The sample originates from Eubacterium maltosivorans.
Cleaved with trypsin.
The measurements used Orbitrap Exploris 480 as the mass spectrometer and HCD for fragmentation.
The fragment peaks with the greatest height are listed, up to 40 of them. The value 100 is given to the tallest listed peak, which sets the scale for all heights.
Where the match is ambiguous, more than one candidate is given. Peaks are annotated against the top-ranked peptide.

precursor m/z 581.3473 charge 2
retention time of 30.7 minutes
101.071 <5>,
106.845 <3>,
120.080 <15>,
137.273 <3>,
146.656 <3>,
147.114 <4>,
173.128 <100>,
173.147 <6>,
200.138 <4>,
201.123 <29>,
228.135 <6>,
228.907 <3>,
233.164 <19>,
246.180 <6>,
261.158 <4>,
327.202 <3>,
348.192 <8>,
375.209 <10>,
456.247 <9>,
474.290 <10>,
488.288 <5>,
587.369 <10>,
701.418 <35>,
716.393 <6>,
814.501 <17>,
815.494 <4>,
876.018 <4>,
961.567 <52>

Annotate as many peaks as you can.
147.114,y(1)
246.180,y(2)
474.290,y(4)
587.369,y(5)
701.418,y(6)
814.501,y(7)
961.567,y(8)
201.123,b(2)
348.192,b(3)
173.128,a(2)
200.138,int. IN-28
228.135,int. IN
233.164,int. FI-28
261.158,int. FI
327.202,int. NIV
456.247,int. NIVE
488.288,int. FINI
120.080,F immonium

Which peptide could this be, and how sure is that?
TVFINIVEVK
Certainty: confident

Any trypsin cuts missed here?
None were missed.